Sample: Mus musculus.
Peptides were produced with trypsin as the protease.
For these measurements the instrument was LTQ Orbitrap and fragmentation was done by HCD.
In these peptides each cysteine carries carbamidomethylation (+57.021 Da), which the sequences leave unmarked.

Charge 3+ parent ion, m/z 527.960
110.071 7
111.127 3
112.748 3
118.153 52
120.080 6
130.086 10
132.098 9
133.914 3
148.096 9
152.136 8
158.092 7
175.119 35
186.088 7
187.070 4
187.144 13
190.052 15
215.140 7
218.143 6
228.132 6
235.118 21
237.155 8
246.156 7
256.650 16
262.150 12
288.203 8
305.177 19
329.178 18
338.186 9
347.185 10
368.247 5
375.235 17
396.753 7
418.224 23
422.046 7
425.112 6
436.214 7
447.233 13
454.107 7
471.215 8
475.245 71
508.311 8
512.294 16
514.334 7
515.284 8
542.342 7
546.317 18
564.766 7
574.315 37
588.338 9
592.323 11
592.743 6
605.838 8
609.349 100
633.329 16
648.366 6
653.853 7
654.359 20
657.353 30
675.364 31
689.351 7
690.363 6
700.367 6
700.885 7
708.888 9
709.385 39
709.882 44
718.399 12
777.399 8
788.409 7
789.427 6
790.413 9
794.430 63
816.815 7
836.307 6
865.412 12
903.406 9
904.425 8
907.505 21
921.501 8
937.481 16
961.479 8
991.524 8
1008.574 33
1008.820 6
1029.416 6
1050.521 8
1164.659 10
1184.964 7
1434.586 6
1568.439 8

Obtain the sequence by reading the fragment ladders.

The neutral mass of the precursor (m/z 527.960, 3+) is 1580.858 Da.

y fragments, read from the C-terminus, starting with one water and one proton (19.018):
y1 175.119: +156.101 = R
y2 262.150: +87.031 = S
y3 375.235: +113.085 = L/I
y4 512.294: +137.059 = H
y5 609.349: +97.055 = P
y7 794.430: +185.081 = a mass that would fit A + N, or G + Q
y8 907.505: +113.075 = L/I
y ion 1164.659: +257.154 = a mass that would fit E + K, or R + T
Final y -> MH+: 417.21 = a gap of unknown composition

b series | from N-terminus | start H+ (1.007):
b ion 218.143: +217.136 = a gap of unknown composition
b ion 347.185: +129.042 = E
b ion 418.224: +71.039 = A
b ion 475.245: +57.021 = G
b ion 574.315: +99.070 = V
b ion 675.364: +101.049 = T

Sequence with mass gaps: <gap 217.136>EAGVTL<gap 185.081>PHLSR. L is written for L/I.

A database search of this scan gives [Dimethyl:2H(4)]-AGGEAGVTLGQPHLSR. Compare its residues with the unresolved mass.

217.136: [Dimethyl:2H(4)]-AGG, 217.136 by calculation
185.081: GQ, 185.080 by calculation
Total: 1580.857 Da calculated, 1580.858 Da from the precursor.

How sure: 0.90
Fragment assignments:
110.071 immonium H
158.092 y1-NH3
175.119 y1
186.088 int(GQ)
187.070 int(GE)
187.144 int(TL-CO)
215.140 int(TL)
218.143 b3
228.132 int(AGV)
235.118 int(PH)
256.650 y4++
262.150 y2
305.177 y5++
329.178 b4-H2O
347.185 b4
375.235 y3
418.224 b5
475.245 b6
512.294 y4
546.317 a7
574.315 b7
592.323 y5-NH3
609.349 y5
657.353 b8-H2O
675.364 b8
777.399 y7-NH3
794.430 y7
907.505 y8
991.524 y9-NH3
1008.574 y9
1164.659 y11